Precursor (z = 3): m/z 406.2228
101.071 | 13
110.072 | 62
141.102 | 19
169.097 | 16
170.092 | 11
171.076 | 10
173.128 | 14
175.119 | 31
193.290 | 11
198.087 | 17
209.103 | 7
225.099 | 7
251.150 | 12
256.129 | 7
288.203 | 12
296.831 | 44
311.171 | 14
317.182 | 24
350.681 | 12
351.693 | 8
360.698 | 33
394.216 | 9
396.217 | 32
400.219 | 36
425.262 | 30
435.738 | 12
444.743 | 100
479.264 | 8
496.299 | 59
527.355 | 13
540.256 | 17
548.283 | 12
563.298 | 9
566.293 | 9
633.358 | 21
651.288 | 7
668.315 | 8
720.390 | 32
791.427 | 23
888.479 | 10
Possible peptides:
- QSLPASHAHLR, high
Molecular formula: C52H85N19O15 | Calculated monoisotopic mass: 1215.6473 Da | Explained intensity: 84%
Fragment ions:
101.071 | 13 a1
110.072 | 62 H immonium
141.102 | 19 int(PA-28)
169.097 | 16 int(PA)
170.092 | 11 ?
171.076 | 10 ?
173.128 | 14 ?
175.119 | 31 y1
193.290 | 11 ?
198.087 | 17 b2-18
209.103 | 7 int(HA)
225.099 | 7 int(SH)
251.150 | 12 int(HL)
256.129 | 7 int(PAS)
288.203 | 12 y2
296.831 | 44 y8^3
311.171 | 14 b3-18
317.182 | 24 y5^2
350.681 | 12 ?
351.693 | 8 y6-18^2
360.698 | 33 y6^2
394.216 | 9 ?
396.217 | 32 y7^2
400.219 | 36 p-18^3
425.262 | 30 y3
435.738 | 12 y8-18^2
444.743 | 100 y8^2
479.264 | 8 b5-18
496.299 | 59 y4
527.355 | 13 ?
540.256 | 17 ?
548.283 | 12 ?
563.298 | 9 ?
566.293 | 9 b6-18
633.358 | 21 y5
651.288 | 7 ?
668.315 | 8 ?
720.390 | 32 y6
791.427 | 23 y7
888.479 | 10 y8

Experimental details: The sample is from Homo sapiens. Recorded for this sample: extract: depleted plasma, basic reversed-phase peptide fraction; fraction: 4. Spectra were acquired by HCD fragmentation.